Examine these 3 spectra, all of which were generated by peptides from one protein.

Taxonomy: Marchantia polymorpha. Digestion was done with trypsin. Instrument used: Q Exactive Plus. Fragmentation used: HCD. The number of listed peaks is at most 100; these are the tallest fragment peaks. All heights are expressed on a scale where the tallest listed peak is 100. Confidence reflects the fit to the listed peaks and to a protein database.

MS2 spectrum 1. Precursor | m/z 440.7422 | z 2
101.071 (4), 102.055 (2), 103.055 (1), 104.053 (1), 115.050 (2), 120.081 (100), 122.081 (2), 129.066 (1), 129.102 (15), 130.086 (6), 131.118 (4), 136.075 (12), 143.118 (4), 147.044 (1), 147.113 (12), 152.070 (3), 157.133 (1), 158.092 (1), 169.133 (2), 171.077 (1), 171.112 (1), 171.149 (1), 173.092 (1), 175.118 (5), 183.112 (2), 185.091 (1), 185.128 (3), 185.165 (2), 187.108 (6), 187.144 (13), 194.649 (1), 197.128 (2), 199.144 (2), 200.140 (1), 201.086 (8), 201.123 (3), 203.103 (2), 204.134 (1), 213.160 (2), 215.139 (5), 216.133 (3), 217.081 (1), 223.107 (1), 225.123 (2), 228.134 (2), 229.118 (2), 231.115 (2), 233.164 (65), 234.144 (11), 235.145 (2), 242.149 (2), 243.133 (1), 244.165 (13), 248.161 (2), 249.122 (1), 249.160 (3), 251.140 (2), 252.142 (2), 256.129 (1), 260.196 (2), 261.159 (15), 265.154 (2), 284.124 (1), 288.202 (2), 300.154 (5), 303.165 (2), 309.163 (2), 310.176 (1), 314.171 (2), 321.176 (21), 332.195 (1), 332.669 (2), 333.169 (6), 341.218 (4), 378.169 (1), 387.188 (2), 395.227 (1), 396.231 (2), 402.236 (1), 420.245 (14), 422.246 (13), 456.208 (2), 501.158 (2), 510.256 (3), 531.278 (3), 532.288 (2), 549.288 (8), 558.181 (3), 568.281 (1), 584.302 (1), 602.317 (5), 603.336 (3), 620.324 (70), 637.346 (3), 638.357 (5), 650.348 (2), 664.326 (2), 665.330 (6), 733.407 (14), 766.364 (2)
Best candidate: FLAEVSSK
Confidence: high
Annotation: immonium F 120.081, y6 620.324, a2 233.164, y3 321.176, b2 261.159, y1-H2O 129.102, y7 733.407, y4 420.245, y1 147.113, y2 234.144, internal AE 201.086, y5 549.288, y1-NH3 130.086, internal VS 187.108, internal AEV 300.154, y6-H2O 602.317, y5-H2O 531.278, internal EV-CO 201.123, y2-H2O 216.133, internal LA 185.128, internal AEVS 387.188, y3-H2O 303.165, internal EV 229.118, immonium E 102.055, internal LAE 314.171, internal AE-CO 173.092, internal LA-CO 157.133, b3 332.195, y4-H2O 402.236

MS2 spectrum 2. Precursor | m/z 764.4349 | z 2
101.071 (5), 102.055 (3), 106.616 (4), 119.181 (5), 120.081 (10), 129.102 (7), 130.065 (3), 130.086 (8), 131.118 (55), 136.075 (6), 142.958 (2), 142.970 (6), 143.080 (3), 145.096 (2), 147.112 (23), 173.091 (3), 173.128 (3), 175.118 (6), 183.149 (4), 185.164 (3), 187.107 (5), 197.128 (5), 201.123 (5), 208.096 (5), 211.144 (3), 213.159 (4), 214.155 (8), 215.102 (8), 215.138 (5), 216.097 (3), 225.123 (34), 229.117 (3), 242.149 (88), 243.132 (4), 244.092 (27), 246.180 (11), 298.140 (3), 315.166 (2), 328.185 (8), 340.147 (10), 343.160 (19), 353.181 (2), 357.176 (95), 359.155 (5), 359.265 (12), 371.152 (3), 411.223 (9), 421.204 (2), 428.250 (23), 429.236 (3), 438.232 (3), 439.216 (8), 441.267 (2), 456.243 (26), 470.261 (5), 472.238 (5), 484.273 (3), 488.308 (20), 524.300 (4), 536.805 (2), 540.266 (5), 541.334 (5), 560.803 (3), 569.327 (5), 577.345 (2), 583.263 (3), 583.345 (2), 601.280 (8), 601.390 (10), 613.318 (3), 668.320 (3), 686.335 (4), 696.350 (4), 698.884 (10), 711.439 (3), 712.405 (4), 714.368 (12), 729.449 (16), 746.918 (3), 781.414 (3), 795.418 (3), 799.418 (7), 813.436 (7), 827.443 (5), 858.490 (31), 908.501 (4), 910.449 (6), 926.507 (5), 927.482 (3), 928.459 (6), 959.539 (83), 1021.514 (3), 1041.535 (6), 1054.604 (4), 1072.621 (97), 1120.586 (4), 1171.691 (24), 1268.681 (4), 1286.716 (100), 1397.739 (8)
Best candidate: LQDVLTEQIELVK
Confidence: high
Annotation: y11 1286.716, y9 1072.621, b3 357.176, b2 242.149, y8 959.539, b2-NH3 225.123, y7 858.490, internal QD 244.092, b4 456.243, y10 1171.691, a4 428.250, y1 147.112, y4 488.308, internal QDV 343.160, y6 729.449, y3 359.265, y2 246.180, y5 601.390, b3-NH3 340.147, y12-H2O++ 698.884, b4-NH3 439.216, y1-NH3 130.086, internal DV 215.102, a2 214.155, y12-NH3 1397.739, internal DVL 328.185, y1-H2O 129.102, b7 799.418, b8-NH3 910.449, a5 541.334, immonium Q 101.071, internal LT-H2O 197.128, internal LT 215.138, b5 569.327, internal DV-CO 187.107, internal TEQ 359.155, internal LTEQ 472.238, internal IE 243.132, y9-H2O 1054.604, internal VL 213.159, internal VL-CO 185.164, internal QIEL 484.273, b4-H2O 438.232, y6-H2O 711.439, b8 927.482, internal DVLT 429.236, immonium E 102.055, internal QD-CO 216.097, b7-H2O 781.414, y10-H2O++ 577.345

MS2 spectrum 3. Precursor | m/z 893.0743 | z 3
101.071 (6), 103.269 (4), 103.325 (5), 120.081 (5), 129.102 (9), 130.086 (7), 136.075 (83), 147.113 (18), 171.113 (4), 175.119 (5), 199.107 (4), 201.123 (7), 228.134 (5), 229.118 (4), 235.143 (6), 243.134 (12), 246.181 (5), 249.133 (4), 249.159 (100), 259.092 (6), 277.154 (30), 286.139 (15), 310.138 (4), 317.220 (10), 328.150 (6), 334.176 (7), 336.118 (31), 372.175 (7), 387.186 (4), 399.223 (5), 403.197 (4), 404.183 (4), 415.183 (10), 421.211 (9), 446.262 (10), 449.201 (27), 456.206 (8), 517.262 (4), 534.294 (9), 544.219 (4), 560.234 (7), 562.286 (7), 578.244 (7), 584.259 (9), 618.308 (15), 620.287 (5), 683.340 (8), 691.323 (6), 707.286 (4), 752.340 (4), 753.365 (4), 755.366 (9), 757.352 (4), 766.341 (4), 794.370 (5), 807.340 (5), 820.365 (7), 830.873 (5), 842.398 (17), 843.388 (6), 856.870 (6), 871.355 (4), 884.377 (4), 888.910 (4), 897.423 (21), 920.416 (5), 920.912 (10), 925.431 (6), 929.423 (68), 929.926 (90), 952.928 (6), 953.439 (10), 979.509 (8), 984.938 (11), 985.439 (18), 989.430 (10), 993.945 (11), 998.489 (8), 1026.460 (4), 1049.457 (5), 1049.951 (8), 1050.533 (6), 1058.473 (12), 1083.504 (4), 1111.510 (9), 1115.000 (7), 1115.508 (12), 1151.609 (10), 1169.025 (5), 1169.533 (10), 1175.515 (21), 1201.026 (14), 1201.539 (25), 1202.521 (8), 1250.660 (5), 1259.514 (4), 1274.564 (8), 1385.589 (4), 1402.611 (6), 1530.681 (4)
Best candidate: LYGDLEEPTEQQVWM[Oxidation]SHGDEAVK
Confidence: high
Annotation: a2 249.159, y16++ 13C 929.926, immonium Y 136.075, y16++ 929.423, internal YGD 336.118, b2 277.154, b4 449.201, y10 1175.515, y16-CH4SO++ 897.423, y17-NH3++ 985.439, y1 147.113, y8 842.398, internal GDL 286.139, y6 618.308, y21++ 1201.026, y19++ 13C 1115.508, y18++ 1058.473, internal LE 243.134, y17-H2O++ 984.938, y17++ 993.945, internal GDLE 415.183, y21-CH4SO++ 13C 1169.533, y3 317.220, y16-NH3++ 920.912, y9 989.430, y4 446.262, y10-CH4SO 1111.510, y1-H2O 129.102, a5 534.294, y7 755.366, b18-H2O++ 1049.951, internal PTEQ 456.206, y11 1274.564, b3 334.176, internal LEE 372.175, y19++ 1115.000, b7 820.365, internal DL-CO 201.123, y1-NH3 130.086, b5 562.286, immonium Q 101.071, y9-CH4SO 925.431, b6 691.323, internal EE 259.092, internal EPT 328.150, y2 246.181, y16-H2O++ 920.416, y18-H2O++ 1049.457, internal QV 228.134, y21-CH4SO++ 1169.025, y18-CH4SO++ 1026.460, y13 1530.681, internal EPT-H2O 310.138, internal PT 199.107, internal DL 229.118, internal AV 171.113

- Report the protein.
  GMP synthase [glutamine-hydrolyzing] (AXG93_1200s1670, A0A176WLP6).

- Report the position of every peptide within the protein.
  LYGDLEEPTEQQVWMSHGDEAVK (132-154), LQDVLTEQIELVK (215-227), FLAEVSSK (507-514).

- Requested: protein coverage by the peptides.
  Residues covered: 44; residues in the protein: 540; coverage: 8%.